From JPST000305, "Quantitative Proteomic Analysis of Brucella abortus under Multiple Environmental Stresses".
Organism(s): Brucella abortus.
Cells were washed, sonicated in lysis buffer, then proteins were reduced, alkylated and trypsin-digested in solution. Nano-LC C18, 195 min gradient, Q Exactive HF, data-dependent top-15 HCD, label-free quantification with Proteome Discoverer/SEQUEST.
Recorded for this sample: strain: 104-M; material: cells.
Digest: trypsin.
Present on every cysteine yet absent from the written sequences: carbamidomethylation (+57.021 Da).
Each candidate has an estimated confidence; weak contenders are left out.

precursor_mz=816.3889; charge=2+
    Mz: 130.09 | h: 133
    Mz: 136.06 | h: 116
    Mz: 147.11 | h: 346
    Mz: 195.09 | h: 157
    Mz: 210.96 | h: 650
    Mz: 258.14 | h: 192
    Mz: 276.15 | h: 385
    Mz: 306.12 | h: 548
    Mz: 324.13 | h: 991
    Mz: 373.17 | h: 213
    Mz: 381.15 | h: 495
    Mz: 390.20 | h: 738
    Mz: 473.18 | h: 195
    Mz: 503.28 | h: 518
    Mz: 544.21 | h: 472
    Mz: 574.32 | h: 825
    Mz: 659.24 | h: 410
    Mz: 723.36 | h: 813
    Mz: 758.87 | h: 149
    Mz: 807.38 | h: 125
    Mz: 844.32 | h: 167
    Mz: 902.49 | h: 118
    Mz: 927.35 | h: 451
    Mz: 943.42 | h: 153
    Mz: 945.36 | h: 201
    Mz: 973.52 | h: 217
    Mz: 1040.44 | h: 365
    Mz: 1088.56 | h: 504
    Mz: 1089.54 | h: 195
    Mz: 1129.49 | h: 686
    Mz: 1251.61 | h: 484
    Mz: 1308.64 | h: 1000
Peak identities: y12 (1308.64); b3 (324.13); y5 (574.32); y13^2+ (723.36); y3 (390.20); b11 (1129.49); b3-H2O (306.12); y4 (503.28); y10 (1088.56); b4 (381.15); y11 (1251.61); b5 (544.21); b9-H2O (927.35); b6 (659.24); y2 (276.15); b10-H2O (1040.44); y1 (147.11); y9 (973.52); y3-NH3 (373.17); b9 (945.36); b9^2+ (473.18); y2-H2O (258.14); b8 (844.32); int HG (195.09); y14^2+ (758.87); y1-NH3 (130.09); p-H2O^2+ (807.38); y8 (902.49)
Match: DAHGYDANTIALNEK
Conf.: 99%
Molecular formula: C69H106N20O26; Error: +2.8 ppm; Matched intensity: 91%; Bond coverage: 14 of 14; Protein match: Catalase (katA, P0A327); Species: Brucella abortus; Precursor neutral mass: 1630.763 Da; Stretches of unproven order: none